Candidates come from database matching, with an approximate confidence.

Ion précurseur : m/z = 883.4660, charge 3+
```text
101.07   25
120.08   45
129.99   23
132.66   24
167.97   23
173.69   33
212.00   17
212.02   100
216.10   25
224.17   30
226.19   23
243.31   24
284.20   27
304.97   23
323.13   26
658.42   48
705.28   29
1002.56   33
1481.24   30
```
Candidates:
- LGLTASQISQALM(+15.99)SQTSQEPLTTVK (toss-up, 60%)
Annotated peaks: 101.07 Imm-Q | 284.20 b3 | 658.42 y6 | 1002.56 y9

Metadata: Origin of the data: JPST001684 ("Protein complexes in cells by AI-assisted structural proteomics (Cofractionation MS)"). Material from Bacillus subtilis subsp. subtilis str. 168 was analysed. The digesting enzyme was trypsin. Acquired on Q Exactive.